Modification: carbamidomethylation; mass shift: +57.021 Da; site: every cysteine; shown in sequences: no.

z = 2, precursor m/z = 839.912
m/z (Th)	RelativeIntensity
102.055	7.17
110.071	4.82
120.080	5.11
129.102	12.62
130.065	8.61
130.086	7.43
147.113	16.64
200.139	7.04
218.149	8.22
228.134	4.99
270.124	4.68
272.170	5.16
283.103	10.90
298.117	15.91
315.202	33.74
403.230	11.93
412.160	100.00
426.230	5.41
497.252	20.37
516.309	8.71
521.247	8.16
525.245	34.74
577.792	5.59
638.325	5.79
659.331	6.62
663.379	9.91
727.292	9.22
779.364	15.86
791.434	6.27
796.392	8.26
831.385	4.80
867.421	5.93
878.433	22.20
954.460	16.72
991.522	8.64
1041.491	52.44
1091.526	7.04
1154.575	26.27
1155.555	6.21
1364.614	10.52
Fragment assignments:
y1 +K	147.113
y2 +A	218.149
y3 +P	315.202
y6 +NTE	659.331
y7 +H	796.392
y8 +A	867.421
y9 +S	954.460
y10 +S	1041.491
y10 2+	521.247
y11 +L	1154.575
y11 2+	577.792
b2 +[Gln->pyro-Glu]-QW	298.117
b3 +N	412.160
b4 +L	525.245
b5 +L	638.325
b12	1364.614
y1-H2O	129.102
y1-NH3	130.086
y2-H2O	200.139
y4-H2O	426.230
y7-NH3	779.364
a2	270.124
a4	497.252
int(NL)	228.134
imm(E)	102.055
imm(H)	110.071
Putative peptide: [Gln->pyro-Glu]-QWNLLSSAHNTEPAK - very high
Modified residues: cyclisation to pyroglutamate on the N-terminus; Share of listed intensity explained: 78%; Bond coverage: 11 of 14; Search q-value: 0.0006; From protein: Poly [ADP-ribose] polymerase (DDB_G0289141, Q54HY5); Protein positions: 1338-1352; Observed mass: 1677.809 Da; Order not shown by the fragments: Q1-W2, N10-E12

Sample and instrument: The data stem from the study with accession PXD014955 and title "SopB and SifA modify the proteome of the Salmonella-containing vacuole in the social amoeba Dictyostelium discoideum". Organisms in this study: Dictyostelium discoideum and Salmonella enterica subsp. enterica serovar Typhimurium str. 14028S. Sample details: fraction: gel slice 1. The digestion used trypsin. Instrument and fragmentation method: Q Exactive, HCD.